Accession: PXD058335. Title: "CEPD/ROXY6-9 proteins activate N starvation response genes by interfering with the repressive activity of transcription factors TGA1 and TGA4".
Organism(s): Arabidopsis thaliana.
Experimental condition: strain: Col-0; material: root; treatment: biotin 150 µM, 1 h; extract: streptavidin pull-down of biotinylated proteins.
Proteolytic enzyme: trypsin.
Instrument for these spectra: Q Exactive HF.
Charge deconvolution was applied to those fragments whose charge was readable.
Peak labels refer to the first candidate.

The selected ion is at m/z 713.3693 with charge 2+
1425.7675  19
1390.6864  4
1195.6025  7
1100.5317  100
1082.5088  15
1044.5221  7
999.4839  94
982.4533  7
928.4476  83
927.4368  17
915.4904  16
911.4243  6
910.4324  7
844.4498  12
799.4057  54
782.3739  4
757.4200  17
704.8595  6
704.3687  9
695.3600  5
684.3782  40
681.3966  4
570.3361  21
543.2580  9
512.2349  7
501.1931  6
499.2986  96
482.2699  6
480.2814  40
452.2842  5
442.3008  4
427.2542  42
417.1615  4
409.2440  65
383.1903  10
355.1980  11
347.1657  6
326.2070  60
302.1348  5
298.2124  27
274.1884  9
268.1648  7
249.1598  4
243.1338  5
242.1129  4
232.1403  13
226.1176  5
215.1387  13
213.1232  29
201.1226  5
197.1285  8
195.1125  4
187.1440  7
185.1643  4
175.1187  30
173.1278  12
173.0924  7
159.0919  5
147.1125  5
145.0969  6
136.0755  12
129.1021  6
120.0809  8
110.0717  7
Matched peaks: 175.1187 [y1] | 274.1884 [y2] | 499.2986 [y4] | 570.3361 [y5] | 684.3782 [y6] | 799.4057 [y7] | 928.4476 [y8] | 999.4839 [y9] | 1100.5317 [y10] | 213.1232 [b2] | 326.2070 [b3] | 427.2542 [b4] | 927.4368 [b9] | 482.2699 [y4-NH3] | 782.3739 [y7-NH3] | 911.4243 [y8-NH3] | 982.4533 [y9-NH3] | 1195.6025 [y11-H2O] | 195.1125 [b2-H2O] | 409.2440 [b4-H2O] | 480.2814 [b5-H2O] | 298.2124 [a3] | 704.3687 [prec-H2O(2+)] | 704.8595 [prec-NH3(2+)] | 145.0969 [int TA-CO] | 173.0924 [int TA] | 187.1440 [int LT-CO] | 197.1285 [int LT-H2O] | 215.1387 [int LT] | 226.1176 [int PQ] | 302.1348 [int TAE] | 417.1615 [int TAED]
ID: (fo)-IALTAEDNAPQVR
Confidence in the match: high
Alternatives: none found
Mods: formylation on the N-terminus | Chemical formula: C60H100N18O22 | Mass error: -1.3 ppm | Share of listed intensity explained: 78% | Bonds covered: 10 of 12 | Precursor neutral mass: 1424.724 Da